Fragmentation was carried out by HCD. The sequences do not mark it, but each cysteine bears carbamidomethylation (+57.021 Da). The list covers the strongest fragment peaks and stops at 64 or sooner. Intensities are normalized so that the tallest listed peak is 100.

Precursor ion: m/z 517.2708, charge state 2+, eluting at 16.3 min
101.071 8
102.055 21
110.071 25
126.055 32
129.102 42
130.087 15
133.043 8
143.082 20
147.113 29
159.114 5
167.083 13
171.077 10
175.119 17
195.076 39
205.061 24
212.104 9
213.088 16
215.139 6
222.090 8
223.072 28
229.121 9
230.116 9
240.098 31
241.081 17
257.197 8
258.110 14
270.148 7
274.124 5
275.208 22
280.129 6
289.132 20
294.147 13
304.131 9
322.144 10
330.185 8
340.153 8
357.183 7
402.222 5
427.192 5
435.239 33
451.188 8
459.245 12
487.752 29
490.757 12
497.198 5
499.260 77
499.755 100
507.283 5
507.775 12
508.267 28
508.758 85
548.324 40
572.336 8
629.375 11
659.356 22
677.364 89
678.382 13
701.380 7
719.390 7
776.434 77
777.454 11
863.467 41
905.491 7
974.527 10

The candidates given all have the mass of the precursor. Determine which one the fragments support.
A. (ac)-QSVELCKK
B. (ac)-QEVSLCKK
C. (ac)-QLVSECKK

Option: A; peptide: (ac)-QSVELCKK.

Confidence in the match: 99%
Peak assignments: 677.364: y5, 508.758: precursor-NH3^2+, 776.434: y6, 129.102: y1-H2O, 863.467: y7, 548.324: y4, 435.239: y3, 240.098: b2-H2O, 147.113: y1, 508.267: precursor-H2O^2+, 659.356: y5-H2O, 275.208: y2, 102.055: Imm-E, 289.132: int(CK), 143.082: a1, 241.081: b2-NH3, 130.087: y1-NH3, 258.110: b2, 171.077: b1, 230.116: a2, 229.121: int(VE), 101.071: Imm-Q, 133.043: Imm-C(cam), 330.185: y5-H2O^2+, 340.153: b3-NH3, 257.197: y2-H2O, 357.183: b3, 274.124: int(LC)